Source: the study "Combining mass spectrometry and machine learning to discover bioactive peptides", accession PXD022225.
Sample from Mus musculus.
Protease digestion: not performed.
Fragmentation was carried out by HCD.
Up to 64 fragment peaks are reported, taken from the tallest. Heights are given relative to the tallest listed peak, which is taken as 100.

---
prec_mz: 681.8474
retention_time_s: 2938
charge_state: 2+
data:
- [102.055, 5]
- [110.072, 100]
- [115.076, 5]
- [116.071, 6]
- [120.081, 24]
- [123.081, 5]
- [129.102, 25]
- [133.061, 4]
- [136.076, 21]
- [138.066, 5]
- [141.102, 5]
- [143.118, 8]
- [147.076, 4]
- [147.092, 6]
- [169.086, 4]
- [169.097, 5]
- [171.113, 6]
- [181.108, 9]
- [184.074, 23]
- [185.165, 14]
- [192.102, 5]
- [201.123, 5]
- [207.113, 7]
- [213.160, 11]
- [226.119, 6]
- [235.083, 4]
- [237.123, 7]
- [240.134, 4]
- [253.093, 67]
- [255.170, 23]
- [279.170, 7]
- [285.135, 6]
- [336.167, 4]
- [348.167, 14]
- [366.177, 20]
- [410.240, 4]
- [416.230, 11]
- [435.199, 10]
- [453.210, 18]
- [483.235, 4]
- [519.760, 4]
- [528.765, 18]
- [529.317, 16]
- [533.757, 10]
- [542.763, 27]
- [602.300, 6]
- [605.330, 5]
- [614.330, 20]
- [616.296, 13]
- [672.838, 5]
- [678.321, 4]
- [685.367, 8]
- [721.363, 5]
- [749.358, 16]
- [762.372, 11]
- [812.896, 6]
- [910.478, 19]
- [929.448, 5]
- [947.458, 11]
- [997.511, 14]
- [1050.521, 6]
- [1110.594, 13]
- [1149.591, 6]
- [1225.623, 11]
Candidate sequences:
- HDISPQAPTHFL [very high]
Formula: C62H91N17O18 | Calculated mass: 1361.6728 Da | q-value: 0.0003 | Species: Mus musculus
Peak annotations: 110.072 H immonium, 120.081 F immonium, 141.102 internal AP-CO, 169.097 internal AP, 201.123 internal IS, 226.119 internal PQ, 235.083 b2-H2O, 253.093 b2, 279.170 y2, 285.135 internal HF, 336.167 internal PTH, 348.167 b3-H2O, 366.177 b3, 416.230 y3, 435.199 b4-H2O, 453.210 b4, 483.235 internal PTHF, 533.757 b10-H2O++, 542.763 b10++, 614.330 y5, 616.296 b11++, 672.838 precursor-H2O++, 678.321 b6, 685.367 y6, 721.363 a7, 749.358 b7, 910.478 y8, 929.448 b9-H2O, 947.458 b9, 997.511 y9, 1110.594 y10, 1225.623 y11